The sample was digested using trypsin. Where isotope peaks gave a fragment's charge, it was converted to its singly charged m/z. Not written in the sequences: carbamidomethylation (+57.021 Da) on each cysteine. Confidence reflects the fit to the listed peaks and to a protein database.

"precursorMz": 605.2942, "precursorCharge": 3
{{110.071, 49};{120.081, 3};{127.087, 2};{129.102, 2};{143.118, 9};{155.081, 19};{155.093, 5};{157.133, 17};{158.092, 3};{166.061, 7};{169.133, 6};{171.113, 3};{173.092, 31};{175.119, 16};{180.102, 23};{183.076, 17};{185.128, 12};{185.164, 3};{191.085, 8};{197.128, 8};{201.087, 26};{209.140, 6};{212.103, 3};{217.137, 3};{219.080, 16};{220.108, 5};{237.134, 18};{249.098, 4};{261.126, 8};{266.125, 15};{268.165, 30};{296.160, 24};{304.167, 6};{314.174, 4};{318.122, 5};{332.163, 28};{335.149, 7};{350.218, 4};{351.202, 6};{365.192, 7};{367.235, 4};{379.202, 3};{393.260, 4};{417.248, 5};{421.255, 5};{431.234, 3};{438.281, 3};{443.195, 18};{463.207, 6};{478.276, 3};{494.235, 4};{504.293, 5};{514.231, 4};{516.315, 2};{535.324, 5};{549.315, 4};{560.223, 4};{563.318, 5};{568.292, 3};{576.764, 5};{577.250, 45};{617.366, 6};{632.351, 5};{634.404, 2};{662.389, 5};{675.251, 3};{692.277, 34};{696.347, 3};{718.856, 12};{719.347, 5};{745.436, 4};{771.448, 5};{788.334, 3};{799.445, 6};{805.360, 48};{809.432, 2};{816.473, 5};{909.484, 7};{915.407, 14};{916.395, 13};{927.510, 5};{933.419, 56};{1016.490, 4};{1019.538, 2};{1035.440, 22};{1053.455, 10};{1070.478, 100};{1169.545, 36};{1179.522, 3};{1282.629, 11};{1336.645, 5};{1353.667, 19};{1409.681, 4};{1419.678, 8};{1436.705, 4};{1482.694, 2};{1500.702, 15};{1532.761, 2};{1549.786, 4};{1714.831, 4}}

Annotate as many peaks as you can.
175.119 y1+ | 335.149 y2+ | 463.207 y3+ | 577.250 y4+ | 692.277 y5+ | 805.360 y6+ | 933.419 y7+ | 1070.478 y8+ | 1169.545 y9+ | 1282.629 y10+ | 1353.667 y11+ | 1500.702 y12+ | 201.087 b2+ | 314.174 b3+ | 158.092 y1-NH3+ | 318.122 y2-NH3+ | 560.223 y4-NH3+ | 675.251 y5-NH3+ | 788.334 y6-NH3+ | 915.407 y7-H2O+ | 916.395 y7-NH3+ | 1053.455 y8-NH3+ | 576.764 y9-NH3++ | 1336.645 y11-NH3+ | 1436.705 y12-CH4SO+ | 1482.694 y12-H2O+ | 1549.786 y13-CH4SO+ | 183.076 b2-H2O+ | 296.160 b3-H2O+ | 443.195 b4-H2O+ | 514.231 b5-H2O+ | 173.092 a2+ | 157.133 int(AI-CO) | 185.128 int(AI) | 191.085 int(M[+15.9949]A-CO) | 209.140 int(VH-CO) | 219.080 int(M[+15.9949]A) | 237.134 int(VH) | 261.126 int(IM[+15.9949]) | 266.125 int(HQ) | 332.163 int(AIM[+15.9949]) | 350.218 int(IVH) | 365.192 int(VHQ) | 421.255 int(AIVH) | 431.234 int(M[+15.9949]AIV) | 478.276 int(IVHQ) | 494.235 int(HQLD) | 110.071 Imm-H

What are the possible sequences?
EAIM[+15.9949]AIVHQLDNQCR (confident)

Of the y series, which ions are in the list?
y1, y2, y3, y4, y5, y6, y7, y8, y9, y10, y11 and y12.